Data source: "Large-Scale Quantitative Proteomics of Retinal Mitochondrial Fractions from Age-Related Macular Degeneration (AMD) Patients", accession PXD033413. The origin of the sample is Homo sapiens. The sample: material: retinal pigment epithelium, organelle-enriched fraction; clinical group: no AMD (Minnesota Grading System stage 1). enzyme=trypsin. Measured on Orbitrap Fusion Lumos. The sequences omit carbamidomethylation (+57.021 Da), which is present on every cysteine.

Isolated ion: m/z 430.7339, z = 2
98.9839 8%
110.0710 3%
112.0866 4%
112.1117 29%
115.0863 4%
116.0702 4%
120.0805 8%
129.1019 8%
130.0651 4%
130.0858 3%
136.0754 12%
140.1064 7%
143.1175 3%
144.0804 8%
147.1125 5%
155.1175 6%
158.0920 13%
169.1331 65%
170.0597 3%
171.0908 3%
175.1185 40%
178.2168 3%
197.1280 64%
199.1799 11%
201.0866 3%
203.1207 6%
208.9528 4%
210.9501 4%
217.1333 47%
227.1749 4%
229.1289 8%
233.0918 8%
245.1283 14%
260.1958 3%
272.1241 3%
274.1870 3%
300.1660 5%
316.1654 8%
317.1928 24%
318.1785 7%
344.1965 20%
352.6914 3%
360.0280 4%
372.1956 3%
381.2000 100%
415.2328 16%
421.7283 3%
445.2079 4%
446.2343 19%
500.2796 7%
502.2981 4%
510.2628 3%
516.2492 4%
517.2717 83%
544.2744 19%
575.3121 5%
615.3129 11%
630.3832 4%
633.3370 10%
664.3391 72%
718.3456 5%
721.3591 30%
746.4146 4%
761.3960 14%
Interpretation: VPFNEVR
Chance of being right: 90%
Could also be: -
Chemical formula: C39H61N11O11; Intensity explained: 61%; Bonds covered: 5 of 6; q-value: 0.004; Protein match: RNA-binding protein FXR1 (FXR1, P51114); Position in protein: 42-48; Protein's organism: Homo sapiens; Peptide ends: one end was not made by the enzyme
Assigned peaks:
98.9839 8% "none"
110.0710 3% "none"
112.0866 4% "imm(R-NH3)"
112.1117 29% "none"
115.0863 4% "none"
116.0702 4% "none"
120.0805 8% "imm(F)"
129.1019 8% "none"
130.0651 4% "none"
130.0858 3% "none"
136.0754 12% "none"
140.1064 7% "none"
143.1175 3% "none"
144.0804 8% "none"
147.1125 5% "none"
155.1175 6% "none"
158.0920 13% "y1-NH3"
169.1331 65% "a2"
170.0597 3% "none"
171.0908 3% "none"
175.1185 40% "y1"
178.2168 3% "none"
197.1280 64% "b2"
199.1799 11% "none"
201.0866 3% "none"
203.1207 6% "none"
208.9528 4% "none"
210.9501 4% "none"
217.1333 47% "internal-PF-CO"
227.1749 4% "none"
229.1289 8% "none"
233.0918 8% "none"
245.1283 14% "internal-PF"
260.1958 3% "none"
272.1241 3% "none"
274.1870 3% "y2"
300.1660 5% "none"
316.1654 8% "none"
317.1928 24% "none"
318.1785 7% "none"
344.1965 20% "b3"
352.6914 3% "none"
360.0280 4% "none"
372.1956 3% "y6-H2O++"
381.2000 100% "y6++"
415.2328 16% "none"
421.7283 3% "parent-H2O++"
445.2079 4% "none"
446.2343 19% "none"
500.2796 7% "none"
502.2981 4% "none"
510.2628 3% "none"
516.2492 4% "none"
517.2717 83% "y4"
544.2744 19% "none"
575.3121 5% "none"
615.3129 11% "none"
630.3832 4% "none"
633.3370 10% "none"
664.3391 72% "y5"
718.3456 5% "none"
721.3591 30% "none"
746.4146 4% "none"
761.3960 14% "y6"